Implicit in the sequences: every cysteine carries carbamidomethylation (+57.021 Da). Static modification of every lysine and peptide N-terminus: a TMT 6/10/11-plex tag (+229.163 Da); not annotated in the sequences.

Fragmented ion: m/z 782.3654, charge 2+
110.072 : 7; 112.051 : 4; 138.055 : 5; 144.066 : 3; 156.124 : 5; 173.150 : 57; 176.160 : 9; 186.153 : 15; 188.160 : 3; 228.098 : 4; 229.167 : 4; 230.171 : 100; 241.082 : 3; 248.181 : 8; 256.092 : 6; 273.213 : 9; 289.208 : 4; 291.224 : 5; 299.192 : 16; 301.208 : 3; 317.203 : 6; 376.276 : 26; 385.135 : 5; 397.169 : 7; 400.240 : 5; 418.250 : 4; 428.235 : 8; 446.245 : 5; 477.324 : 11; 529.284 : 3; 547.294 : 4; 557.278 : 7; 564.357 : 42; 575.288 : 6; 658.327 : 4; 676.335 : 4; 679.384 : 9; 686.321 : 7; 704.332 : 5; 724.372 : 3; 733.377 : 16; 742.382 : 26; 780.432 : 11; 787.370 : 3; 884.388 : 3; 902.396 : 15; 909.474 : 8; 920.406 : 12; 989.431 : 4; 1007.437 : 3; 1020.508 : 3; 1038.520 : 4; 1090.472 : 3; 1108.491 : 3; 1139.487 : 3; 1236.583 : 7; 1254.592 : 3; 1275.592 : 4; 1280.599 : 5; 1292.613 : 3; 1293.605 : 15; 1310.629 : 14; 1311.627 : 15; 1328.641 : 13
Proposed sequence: S(+79.97)Q(+0.98)EETDSTK
Confidence: 0.98
Theoretical neutral mass: 1562.7119 Da | Backbone bonds with an ion: 8 of 8 | Taxon: Mus musculus | Precursor neutral mass: 1562.716 Da | Residues the ladder does not order: none
Peak labels: 230.171 intact tag | 376.276 y1 | 397.169 b1 | 428.235 b2-H3PO4 | 477.324 y2 | 557.278 b3-H3PO4 | 564.357 y3 | 679.384 y4 | 686.321 b4-H3PO4 | 733.377 precursor-H3PO4++ | 780.432 y5 | 787.370 b5-H3PO4 | 902.396 b6-H3PO4 | 909.474 y6 | 989.431 b7-H3PO4 | 1020.508 y7-H2O | 1038.520 y7 | 1090.472 b8-H3PO4

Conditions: This sample is of Mus musculus origin. Conditions of this sample: strain: C57BL/6J; material: pancreatic islets.